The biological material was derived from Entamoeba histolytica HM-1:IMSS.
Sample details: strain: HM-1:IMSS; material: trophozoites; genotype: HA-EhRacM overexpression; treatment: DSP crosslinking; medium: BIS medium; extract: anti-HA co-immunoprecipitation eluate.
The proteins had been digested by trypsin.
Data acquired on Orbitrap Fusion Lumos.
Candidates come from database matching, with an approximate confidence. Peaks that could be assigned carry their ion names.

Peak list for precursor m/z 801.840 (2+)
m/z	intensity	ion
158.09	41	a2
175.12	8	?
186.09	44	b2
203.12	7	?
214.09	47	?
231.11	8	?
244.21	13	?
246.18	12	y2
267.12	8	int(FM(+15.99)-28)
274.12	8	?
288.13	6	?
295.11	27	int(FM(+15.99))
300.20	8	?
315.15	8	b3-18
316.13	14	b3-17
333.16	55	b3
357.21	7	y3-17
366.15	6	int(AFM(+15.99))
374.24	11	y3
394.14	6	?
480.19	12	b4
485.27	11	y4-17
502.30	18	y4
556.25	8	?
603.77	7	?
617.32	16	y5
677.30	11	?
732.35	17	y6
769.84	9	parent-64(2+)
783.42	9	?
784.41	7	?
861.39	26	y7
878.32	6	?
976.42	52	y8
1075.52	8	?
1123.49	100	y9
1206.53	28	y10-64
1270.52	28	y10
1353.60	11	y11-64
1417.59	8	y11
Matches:
1. NAFM(+15.99)FDEDDQQVK (confidence 0.99)
PTMs: oxidation on M4
Molecular formula: C68H99N17O26S
Theoretical neutral mass: 1601.6668 Da
Bonds covered: 10 of 12
Protein's organism: Entamoeba histolytica